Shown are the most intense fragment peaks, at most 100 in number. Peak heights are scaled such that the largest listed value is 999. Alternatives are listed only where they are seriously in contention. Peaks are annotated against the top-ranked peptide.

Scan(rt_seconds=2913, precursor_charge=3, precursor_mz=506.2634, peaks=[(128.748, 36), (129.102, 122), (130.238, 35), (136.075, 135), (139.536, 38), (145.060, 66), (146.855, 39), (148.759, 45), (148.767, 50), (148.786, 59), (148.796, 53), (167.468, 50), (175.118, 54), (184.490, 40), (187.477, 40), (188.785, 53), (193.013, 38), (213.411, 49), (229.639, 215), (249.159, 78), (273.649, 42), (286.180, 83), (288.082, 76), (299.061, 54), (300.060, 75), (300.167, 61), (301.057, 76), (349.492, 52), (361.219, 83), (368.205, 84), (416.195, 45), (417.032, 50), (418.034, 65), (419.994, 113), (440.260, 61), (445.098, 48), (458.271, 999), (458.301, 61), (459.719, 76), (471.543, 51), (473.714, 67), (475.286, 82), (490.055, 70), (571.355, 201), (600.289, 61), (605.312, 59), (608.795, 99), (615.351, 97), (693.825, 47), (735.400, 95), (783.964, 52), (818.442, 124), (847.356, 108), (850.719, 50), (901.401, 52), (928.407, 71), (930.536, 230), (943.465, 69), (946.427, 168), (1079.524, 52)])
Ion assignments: y1 +R at 175.118; y3 +SV at 361.219; y4 +P at 458.271; y4²⁺ at 229.639; y5 +L at 571.355; y5²⁺ at 286.180; y8 +PYV at 930.536; y11²⁺ +NGK at 615.351; b2 +[Carbamidomethyl]-DD at 288.082; b7 at 847.356; b8 +V at 946.427; b8²⁺ at 473.714; y4-H2O at 440.260; b8-H2O at 928.407; a1 at 145.060; int NGK at 300.167; Y immonium at 136.075
Best match: [Carbamidomethyl]-DDNGKPYVLPSVR, 0.35; alternatively DD[Carbamidomethyl]NGKPYVLPSVR, 0.20; alternatively D[Carbamidomethyl]DNGKPYVLPSVR, 0.20

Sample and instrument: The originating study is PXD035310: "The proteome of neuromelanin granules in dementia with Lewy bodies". This one is from Homo sapiens. The digestion used trypsin. The fragmentation method was HCD, and the measurements were made on Orbitrap Fusion Lumos.